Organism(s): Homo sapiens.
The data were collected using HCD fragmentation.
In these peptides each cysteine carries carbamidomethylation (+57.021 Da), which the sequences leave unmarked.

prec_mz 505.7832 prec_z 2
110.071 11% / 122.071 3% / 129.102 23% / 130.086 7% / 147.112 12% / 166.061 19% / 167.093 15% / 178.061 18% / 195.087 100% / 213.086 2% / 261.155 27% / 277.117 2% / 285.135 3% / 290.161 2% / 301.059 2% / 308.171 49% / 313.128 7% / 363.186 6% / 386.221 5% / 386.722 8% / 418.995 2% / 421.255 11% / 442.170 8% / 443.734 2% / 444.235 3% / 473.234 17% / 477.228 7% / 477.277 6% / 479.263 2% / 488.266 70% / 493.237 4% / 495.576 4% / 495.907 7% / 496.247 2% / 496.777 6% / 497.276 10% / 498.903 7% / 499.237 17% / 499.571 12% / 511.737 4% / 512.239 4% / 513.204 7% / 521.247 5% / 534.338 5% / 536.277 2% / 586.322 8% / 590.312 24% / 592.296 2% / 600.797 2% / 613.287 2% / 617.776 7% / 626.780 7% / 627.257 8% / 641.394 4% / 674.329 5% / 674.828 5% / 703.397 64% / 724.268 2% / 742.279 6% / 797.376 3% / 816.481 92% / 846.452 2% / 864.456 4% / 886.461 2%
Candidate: GHLLLNSEK
Estimated probability: 99%
Modified residues: none
Formula: C44H75N13O14
Calculated mass: 1009.5556 Da
From protein: Leucine--tRNA ligase, cytoplasmic (LARS1, Q9P2J5)
Position in protein: 708-716
Marked peaks:
  110.071 imm H
  129.102 y(1)-H2O
  130.086 y(1)-NH3
  147.112 y(1)
  167.093 a(2)
  195.087 b(2)
  290.161 b(3)-H2O
  308.171 b(3)
  363.186 y(3)
  421.255 b(4)
  477.228 y(4)
  477.277 y(8)²⁺
  496.777 precursor-H2O²⁺
  497.276 precursor-NH3²⁺
  534.338 b(5)
  590.312 y(5)
  703.397 y(6)
  816.481 y(7)
  846.452 b(8)-H2O
  864.456 b(8)